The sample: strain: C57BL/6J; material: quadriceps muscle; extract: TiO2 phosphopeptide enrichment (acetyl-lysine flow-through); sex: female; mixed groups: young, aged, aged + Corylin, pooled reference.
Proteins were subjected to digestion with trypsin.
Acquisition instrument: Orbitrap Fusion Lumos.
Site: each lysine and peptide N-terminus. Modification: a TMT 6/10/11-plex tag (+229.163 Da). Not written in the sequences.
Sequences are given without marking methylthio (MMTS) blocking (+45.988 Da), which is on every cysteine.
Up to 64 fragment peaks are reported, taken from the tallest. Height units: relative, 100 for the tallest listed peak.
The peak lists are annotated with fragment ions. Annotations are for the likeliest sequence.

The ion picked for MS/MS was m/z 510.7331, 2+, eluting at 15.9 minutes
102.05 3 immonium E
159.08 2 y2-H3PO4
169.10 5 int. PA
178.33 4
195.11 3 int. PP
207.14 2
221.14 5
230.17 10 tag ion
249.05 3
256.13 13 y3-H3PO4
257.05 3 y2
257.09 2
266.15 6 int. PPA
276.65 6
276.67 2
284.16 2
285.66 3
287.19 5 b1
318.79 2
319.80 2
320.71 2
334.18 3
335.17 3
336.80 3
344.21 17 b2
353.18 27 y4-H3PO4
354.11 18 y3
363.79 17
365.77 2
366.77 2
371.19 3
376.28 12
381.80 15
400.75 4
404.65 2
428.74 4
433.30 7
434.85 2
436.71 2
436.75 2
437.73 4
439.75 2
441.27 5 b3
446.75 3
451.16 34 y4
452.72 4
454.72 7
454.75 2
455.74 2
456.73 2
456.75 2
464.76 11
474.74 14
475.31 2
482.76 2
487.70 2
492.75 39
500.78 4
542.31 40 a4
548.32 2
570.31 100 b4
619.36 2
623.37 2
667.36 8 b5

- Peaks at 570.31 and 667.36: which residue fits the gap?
  The residue matching the gap of 97.05 is proline (P), residue mass 97.05.

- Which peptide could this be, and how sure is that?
  GGPEPPAS(+79.97) (prob. 0.99)

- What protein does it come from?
  Fibrillin-1 (Fbn1, Q61554), residues 2697 to 2704.

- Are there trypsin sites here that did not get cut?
  It has none.